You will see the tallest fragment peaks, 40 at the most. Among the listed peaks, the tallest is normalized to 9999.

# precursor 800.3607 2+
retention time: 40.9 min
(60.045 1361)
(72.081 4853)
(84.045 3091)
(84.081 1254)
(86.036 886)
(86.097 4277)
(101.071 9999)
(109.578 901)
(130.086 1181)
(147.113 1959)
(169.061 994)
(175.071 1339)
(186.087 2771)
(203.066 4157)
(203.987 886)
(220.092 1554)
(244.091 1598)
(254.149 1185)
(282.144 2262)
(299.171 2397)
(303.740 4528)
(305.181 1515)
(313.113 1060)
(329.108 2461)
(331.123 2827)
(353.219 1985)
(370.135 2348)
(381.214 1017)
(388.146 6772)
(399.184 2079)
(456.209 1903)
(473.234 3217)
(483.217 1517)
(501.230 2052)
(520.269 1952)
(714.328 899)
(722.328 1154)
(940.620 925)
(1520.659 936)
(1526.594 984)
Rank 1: SDQGLVDYSDTNGTK [secure, 99%]
Mods: none | Theoretical neutral mass: 1598.7060 Da | Mass error: +0.5 ppm | Matched intensity: 71% | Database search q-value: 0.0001 | Measured neutral mass: 1598.707 Da | Order taken from the database: S1-D2, V6-Y8, S9-D10, T11-N12, G13-T14
Fragment ions: imm. Q at 101.071; b4+ at 388.146; imm. V at 72.081; imm. L/I at 86.097; b2+ at 203.066; a5+ at 473.234; imm. Q-NH3 at 84.045; b3+ at 331.123; internal-QG at 186.087; internal-QGL at 299.171; b4-H2O+ at 370.135; b5+ at 501.230; y1+ at 147.113; y5+ at 520.269; internal-DQ at 244.091; b5-H2O+ at 483.217; y3+ at 305.181; a1+ at 60.045; a2+ at 175.071; imm. K-NH3 at 84.081; y1-NH3+ at 130.086; y7+ at 722.328; b3-H2O+ at 313.113

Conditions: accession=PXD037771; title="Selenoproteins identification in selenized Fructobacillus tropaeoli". Sample origin: Fructobacillus tropaeoli. Conditions of this sample: strain: CRL 2034; material: cell-free extract; medium: MRSf; time: 24 h growth; extract: size-exclusion chromatography selenium peak fraction, trypsin digest. Proteins were cut into peptides with trypsin. Spectra were recorded on Q Exactive HF using HCD fragmentation.